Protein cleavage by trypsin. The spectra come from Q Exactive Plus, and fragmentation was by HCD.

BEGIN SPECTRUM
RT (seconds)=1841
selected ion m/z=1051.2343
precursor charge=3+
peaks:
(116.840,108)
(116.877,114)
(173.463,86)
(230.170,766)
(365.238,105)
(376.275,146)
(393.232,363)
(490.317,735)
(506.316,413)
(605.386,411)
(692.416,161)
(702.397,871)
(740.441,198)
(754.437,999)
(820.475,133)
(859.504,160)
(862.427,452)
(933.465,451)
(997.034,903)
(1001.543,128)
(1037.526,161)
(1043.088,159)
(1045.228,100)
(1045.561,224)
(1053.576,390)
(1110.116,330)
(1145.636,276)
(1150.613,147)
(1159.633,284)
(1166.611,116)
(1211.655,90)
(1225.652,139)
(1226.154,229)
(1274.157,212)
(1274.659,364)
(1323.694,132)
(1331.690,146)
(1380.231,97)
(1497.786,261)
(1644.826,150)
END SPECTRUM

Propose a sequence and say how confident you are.
[+229.1629]-YLVSQGC[+57.0215]IK[+229.1629]PLC[+57.0215]DLLAC[+57.0215]PDNK[+229.1629] (99%)

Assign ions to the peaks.
754.437: b9++
997.034: b13++
702.397: y4
230.170: cleaved tag
490.317: y2
862.427: y5
933.465: y6
506.316: b2
605.386: b3
1053.576: b14++
1274.659: y9
393.232: b1
1110.116: b15++
1159.633: y8
1145.636: b16++
1226.154: b17++ M+1
1045.561: p-NH3+++
692.416: b4
1037.526: b7
859.504: b11++
1644.826: y12
1150.613: b8
1331.690: b19++
376.275: y1
1225.652: b17++
820.475: b5
1323.694: y19++
1001.543: y13++
1166.611: y16++
365.238: a1
1045.228: p-H2O+++
1380.231: y20++